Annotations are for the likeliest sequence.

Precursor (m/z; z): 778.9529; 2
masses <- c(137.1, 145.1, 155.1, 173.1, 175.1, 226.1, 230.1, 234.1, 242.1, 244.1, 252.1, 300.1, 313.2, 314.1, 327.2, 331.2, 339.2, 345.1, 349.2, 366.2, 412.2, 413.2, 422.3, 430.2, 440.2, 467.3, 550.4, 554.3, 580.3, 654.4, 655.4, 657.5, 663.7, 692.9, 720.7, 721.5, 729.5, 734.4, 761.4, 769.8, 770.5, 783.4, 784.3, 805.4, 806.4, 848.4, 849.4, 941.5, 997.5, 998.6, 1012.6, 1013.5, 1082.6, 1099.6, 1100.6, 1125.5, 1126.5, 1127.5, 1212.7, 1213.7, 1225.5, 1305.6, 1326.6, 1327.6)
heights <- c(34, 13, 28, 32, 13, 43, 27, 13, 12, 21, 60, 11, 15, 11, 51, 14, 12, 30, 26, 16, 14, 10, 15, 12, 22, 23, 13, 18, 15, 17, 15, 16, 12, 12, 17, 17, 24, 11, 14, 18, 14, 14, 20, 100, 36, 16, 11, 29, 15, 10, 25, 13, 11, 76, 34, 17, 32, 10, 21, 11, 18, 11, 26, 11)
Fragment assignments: 137.1 y(1)-H2O | 145.1 a(2) | 155.1 y(1) or b(2)-H2O | 173.1 b(2) | 226.1 b(3)-H2O | 234.1 y(2)-H2O | 244.1 b(3) | 252.1 y(2) | 327.2 b(4)-H2O | 345.1 b(4) | 349.2 y(3)-NH3 | 366.2 y(3) | 430.2 a(5) | 440.2 b(5)-H2O | 467.3 y(4) | 550.4 y(10)²⁺ | 580.3 y(5) | 657.5 y(12)²⁺ | 692.9 y(13)²⁺ or b(14)-H2O²⁺ | 734.4 b(8)-H2O | 769.8 precursor-H2O²⁺ | 805.4 y(7) | 806.4 y(7) 13C | 941.5 y(8) | 1012.6 y(9) | 1013.5 y(9) 13C | 1082.6 y(10)-NH3 | 1099.6 y(10) | 1100.6 y(10) 13C | 1212.7 y(11) | 1213.7 y(11) 13C | 1305.6 b(13)
Peptide: ATATISAK[+8.0142]PQITNPK[+8.0142]
Assignment confidence: near certain
Modified residues: a heavy SILAC label on K8 and a heavy SILAC label on K15
Calculated mass: 1555.8905 Da
Mass error: +0.5 ppm
Matched intensity: 64%
Backbone bonds with an ion: 11 of 14
Protein: WW domain-binding protein 11 (WBP11, Q9Y2W2)
Residues whose order the peaks leave open: A1-T2, P9-Q10, P14-K15

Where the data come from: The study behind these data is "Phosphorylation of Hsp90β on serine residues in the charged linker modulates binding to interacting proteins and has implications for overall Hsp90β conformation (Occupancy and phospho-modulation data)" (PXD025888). organism=Homo sapiens. Acquired on Orbitrap Fusion. Fragment m/z values are accurate only to about 0.5.